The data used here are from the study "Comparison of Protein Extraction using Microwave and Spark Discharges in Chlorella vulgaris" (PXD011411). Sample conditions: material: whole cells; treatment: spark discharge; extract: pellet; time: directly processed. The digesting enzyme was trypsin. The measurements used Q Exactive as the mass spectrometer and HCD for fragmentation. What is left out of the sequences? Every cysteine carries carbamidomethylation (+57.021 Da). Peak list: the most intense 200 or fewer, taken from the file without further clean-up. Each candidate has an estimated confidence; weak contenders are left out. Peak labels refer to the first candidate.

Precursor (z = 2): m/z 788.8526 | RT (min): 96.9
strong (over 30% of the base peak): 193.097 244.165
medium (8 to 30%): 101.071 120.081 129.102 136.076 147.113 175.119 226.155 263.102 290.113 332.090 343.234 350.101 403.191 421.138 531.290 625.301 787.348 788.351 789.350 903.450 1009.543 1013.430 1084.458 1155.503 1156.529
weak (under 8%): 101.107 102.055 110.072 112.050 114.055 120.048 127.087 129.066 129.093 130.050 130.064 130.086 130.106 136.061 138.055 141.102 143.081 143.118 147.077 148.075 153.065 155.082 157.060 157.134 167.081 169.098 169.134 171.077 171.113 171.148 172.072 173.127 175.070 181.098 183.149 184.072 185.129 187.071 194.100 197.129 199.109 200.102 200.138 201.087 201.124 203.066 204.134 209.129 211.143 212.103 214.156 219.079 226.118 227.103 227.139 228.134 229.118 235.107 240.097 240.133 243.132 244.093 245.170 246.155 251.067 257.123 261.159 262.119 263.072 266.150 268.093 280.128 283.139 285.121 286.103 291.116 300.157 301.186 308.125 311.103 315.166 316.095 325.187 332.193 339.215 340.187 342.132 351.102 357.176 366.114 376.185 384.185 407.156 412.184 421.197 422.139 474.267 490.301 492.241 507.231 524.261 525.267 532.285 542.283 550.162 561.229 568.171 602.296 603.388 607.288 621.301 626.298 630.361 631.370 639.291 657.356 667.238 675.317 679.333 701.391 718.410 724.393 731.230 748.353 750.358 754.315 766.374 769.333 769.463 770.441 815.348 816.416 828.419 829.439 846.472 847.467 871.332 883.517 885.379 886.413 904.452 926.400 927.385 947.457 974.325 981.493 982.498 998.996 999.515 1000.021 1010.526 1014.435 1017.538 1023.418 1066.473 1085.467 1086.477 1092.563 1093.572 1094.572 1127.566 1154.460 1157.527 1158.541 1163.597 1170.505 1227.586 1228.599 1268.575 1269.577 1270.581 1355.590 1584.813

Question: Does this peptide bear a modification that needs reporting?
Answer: Yes, it carries oxidation on M3 and oxidation on M5.

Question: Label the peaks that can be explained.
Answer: 101.071 [imm. Q], 101.107 [imm. K], 120.081 [imm. F], 129.102 [y1-H2O], 130.086 [y1-NH3], 136.076 [imm. Y], 147.113 [y1], 175.070 [a2], 203.066 [b2], 226.155 [y2-H2O], 227.139 [y2-NH3], 244.165 [y2], 245.170 [y2 iso1], 286.103 [b3-CH4SO], 332.090 [b3-H2O], 343.234 [y3], 350.101 [b3], 351.102 [b3 iso1], 357.176 [int(QDL)], 366.114 [int(M[Oxidation]AM[Oxidation])], 376.185 [int(DLF)], 407.156 [int(YQD)], 421.138 [b4], 422.139 [b4 iso1], 490.301 [y4], 550.162 [b5-H2O], 568.171 [b5], 603.388 [y5], 667.238 [b6-CH4SO], 701.391 [y6-NH3], 718.410 [y6], 731.230 [b6], 829.439 [y7-NH3], 846.472 [y7], 974.325 [b8], 1009.543 [y8]

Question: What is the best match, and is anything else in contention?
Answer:
- DSM[Oxidation]AM[Oxidation]YQDLFVPK (near certain)

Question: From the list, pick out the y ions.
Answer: y1, y2, y3, y4, y5, y6, y7 and y8.

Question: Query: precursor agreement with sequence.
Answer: Error in ppm: -2.7 (calculated m/z 788.8547).

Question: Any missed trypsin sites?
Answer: None were missed.